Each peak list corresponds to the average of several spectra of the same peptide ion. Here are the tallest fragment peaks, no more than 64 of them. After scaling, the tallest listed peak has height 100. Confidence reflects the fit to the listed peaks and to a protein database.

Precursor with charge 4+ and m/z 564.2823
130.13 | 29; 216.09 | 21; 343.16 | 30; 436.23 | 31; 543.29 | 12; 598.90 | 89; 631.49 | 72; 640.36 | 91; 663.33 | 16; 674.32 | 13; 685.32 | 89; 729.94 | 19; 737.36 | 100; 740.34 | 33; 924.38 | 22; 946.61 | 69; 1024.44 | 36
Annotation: y6 = 737.36; b7 = 685.32; y10++ = 598.90; y16+++ = 631.49; y16++ = 946.61; y8 = 1024.44; b7++ = 343.16; y11-H2O++ = 663.33
First choice: GAPHPPQLLM(+15.99)GDTWSKPYSR (confidence 90%)
Mods: oxidation on M10; Formula: C101H152N28O29S; Calculated monoisotopic mass: 2253.1001 Da; Explained intensity: 65%; Cleavages seen: 5 of 19; Residues whose order the peaks leave open: G1-H4, P5-Q7, L8-M10, G11-D12, T13-W14, S15-R20

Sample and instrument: The sample under study is from Zea mays. Fragmentation was done with HCD. MS2 resolution: low (0.5 m/z tolerance).